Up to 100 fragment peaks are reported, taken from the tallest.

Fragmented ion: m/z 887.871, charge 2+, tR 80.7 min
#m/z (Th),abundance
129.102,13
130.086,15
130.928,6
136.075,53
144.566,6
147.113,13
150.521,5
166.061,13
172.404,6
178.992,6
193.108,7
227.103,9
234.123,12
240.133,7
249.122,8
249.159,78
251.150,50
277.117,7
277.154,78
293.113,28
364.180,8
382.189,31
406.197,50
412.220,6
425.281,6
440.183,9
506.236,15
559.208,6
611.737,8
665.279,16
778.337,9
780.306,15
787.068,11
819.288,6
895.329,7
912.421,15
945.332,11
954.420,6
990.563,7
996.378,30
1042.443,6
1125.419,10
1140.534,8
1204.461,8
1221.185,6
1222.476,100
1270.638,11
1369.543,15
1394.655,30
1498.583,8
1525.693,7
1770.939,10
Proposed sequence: IYEFPETDDEEEMK
P(correct): 99%
Other possibilities: nothing close
PTMs: none
Matched intensity: 63%
Cleavages seen: 9 of 13
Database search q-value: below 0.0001
Protein match: Septin (LOC127358032, A0A8C4GPC4)
Location: 232-245
Taxon: Dicentrarchus labrax
Neutral mass: 1773.727 Da
Order not fixed by the main ion series: I1-Y2, E10-M13
Assigned peaks: y1-H2O 129.102 | y1-NH3 130.086 | imm. Y 136.075 | y1 147.113 | internal PE 227.103 | internal EF-CO 249.122 | a2 249.159 | internal EF 277.117 | b2 277.154 | internal YE 293.113 | b3 406.197 | internal YEF 440.183 | y10^2+ 611.737 | y5 665.279 | y6 780.306 | y7 895.329 | y8 996.378 | y9 1125.419 | y10-H2O 1204.461 | y10 1222.476 | y11 1369.543 | y12 1498.583

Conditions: Source species: Dicentrarchus labrax. Sample conditions: material: liver; time: 85 days of feeding. Enzymatic digestion was performed using trypsin. Note that the instrument was Q Exactive.